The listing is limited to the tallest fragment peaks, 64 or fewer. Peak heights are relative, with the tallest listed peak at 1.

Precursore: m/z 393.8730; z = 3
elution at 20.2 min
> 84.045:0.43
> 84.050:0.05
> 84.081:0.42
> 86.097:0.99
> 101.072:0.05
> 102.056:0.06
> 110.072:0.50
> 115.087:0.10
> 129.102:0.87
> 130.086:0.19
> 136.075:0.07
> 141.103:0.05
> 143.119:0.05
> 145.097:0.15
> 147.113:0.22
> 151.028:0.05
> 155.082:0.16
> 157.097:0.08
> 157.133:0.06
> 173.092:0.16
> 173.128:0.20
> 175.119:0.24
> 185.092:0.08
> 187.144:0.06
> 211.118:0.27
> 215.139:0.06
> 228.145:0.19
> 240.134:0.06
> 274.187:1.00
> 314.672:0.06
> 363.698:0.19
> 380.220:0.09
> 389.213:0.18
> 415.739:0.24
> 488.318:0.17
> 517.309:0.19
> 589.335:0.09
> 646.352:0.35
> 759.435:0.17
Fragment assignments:
175.119 y1 +R
274.187 y2 +V
389.213 y3 +D
517.309 y4 +K
646.352 y5 +E
759.435 y6 +I
380.220 y6++
415.739 y7++ +A
314.672 y5-H2O++
185.092 b2-CH4SO
145.097 int. TA-CO
155.082 int. TA-H2O
173.092 int. TA
84.045 immonium E-H2O
84.081 immonium K-NH3
86.097 immonium L/I
102.056 immonium E
ID: M(+15.99)TTAIEKDVR
Probability correct: 0.99
Modifications: oxidation on M1; Precursor mass error: +0.5 ppm; Intensity explained: 58%; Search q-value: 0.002; Species: Dreissena polymorpha; Precursor neutral mass: 1178.597 Da; Order not fixed by the main ion series: M1-T3

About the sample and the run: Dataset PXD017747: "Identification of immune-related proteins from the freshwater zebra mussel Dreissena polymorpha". Species: Dreissena polymorpha. The digestion used trypsin. Mass spectrometer used: Q Exactive HF.